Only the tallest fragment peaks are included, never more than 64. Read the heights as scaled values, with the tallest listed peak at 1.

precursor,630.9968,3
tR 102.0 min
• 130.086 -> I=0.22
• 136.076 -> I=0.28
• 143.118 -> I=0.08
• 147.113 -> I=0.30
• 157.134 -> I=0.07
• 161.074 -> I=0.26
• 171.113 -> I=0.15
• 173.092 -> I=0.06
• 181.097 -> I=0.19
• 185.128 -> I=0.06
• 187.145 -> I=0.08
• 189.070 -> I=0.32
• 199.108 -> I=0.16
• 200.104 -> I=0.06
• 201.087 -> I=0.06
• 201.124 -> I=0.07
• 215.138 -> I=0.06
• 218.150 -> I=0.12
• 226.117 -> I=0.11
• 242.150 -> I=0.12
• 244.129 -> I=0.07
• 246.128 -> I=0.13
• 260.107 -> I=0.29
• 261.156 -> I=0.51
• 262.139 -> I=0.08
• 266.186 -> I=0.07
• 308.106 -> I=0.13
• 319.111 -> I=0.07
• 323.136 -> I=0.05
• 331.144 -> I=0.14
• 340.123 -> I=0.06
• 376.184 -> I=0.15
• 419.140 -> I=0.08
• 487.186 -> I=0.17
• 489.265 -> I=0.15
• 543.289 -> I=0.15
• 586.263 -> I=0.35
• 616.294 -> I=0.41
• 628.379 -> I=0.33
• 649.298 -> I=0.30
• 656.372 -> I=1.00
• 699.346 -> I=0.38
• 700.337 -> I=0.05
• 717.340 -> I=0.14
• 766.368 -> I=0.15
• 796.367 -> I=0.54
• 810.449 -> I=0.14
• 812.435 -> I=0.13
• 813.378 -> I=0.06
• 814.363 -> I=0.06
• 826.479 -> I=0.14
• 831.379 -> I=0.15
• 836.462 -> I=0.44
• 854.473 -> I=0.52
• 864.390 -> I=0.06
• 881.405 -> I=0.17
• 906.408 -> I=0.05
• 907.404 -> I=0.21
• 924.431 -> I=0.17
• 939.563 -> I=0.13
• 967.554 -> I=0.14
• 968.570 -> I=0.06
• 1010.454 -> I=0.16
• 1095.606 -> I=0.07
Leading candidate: [+57.0215]-IRESLPTIQFC[+57.0215]IDNK [leaning, 80%]; IRE[+57.0215]SLPTIQFC[+57.0215]IDNK [doubtful, 5%]
Protein match: Phosphoglycerate kinase (pgk, Q9ZJP1)
Residues: 46-60
Neutral mass: 1889.969 Da
Annotated peaks, taking the likeliest candidate: [(147.11, "y(1)"), (261.16, "y(2)"), (376.18, "y(3)"), (489.27, "y(4)"), (649.30, "y(5)"), (796.37, "y(6)"), (924.43, "y(7)"), (171.11, "b(1)"), (543.29, "b(4)"), (656.37, "b(5)"), (854.47, "b(7)"), (967.55, "b(8)"), (1095.61, "b(9)"), (130.09, "y(1)-NH3"), (244.13, "y(2)-NH3"), (906.41, "y(7)-H2O"), (907.40, "y(7)-NH3"), (836.46, "b(7)-H2O"), (143.12, "a(1)"), (628.38, "a(5)"), (826.48, "a(7)"), (939.56, "a(8)"), (181.10, "internal PT-H2O"), (187.15, "internal TI-CO"), (199.11, "internal PT"), (201.12, "internal SL"), (215.14, "internal TI"), (242.15, "internal IQ"), (308.11, "internal FC[+57.0215]")]

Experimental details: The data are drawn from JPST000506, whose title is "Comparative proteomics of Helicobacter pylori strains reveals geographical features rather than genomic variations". The protein sample was treated with trypsin for digestion.